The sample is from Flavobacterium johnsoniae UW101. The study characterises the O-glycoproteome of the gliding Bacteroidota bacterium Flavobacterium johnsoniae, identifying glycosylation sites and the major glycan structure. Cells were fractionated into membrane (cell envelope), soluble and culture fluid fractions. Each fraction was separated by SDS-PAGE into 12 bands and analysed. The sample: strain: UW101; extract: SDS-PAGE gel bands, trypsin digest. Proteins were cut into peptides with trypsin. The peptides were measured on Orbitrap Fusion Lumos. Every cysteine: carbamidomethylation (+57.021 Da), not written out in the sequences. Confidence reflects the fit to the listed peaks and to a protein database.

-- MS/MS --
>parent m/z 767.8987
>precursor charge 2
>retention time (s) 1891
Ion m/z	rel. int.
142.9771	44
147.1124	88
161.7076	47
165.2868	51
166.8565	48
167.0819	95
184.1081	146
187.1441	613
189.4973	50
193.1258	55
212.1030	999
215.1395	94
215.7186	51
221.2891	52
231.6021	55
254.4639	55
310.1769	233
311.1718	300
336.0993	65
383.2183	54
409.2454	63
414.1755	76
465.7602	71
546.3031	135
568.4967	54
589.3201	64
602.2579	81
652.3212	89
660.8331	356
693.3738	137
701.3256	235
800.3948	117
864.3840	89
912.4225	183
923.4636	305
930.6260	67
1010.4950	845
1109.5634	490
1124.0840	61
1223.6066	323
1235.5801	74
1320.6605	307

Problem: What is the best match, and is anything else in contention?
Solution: TIPNVSTEFHVYK
Estimated confidence: firm

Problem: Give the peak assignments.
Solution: 147.1124 y1; 184.1081 PN-28 internal; 187.1441 a2; 212.1030 PN internal; 215.1395 b2; 310.1769 y2; 311.1718 PNV internal; 409.2454 y3; 414.1755 EFH internal; 546.3031 y4; 652.3212 y11-17^2; 660.8331 y11^2; 693.3738 y5; 923.4636 y7; 1010.4950 y8; 1109.5634 y9; 1223.6066 y10; 1320.6605 y11

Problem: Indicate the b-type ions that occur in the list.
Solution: b2.

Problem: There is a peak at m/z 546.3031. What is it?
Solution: At m/z 546.3031 the ion is y4, which denotes the last 4 residues (HVYK), charge 1+.

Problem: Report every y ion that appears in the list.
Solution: y1, y2, y3, y4, y5, y7, y8, y9, y10 and y11.

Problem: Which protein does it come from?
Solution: Candidate beta-glycosidase Glycoside hydrolase family 16 (Fjoh_2434, A5FH59), residues 478 to 490.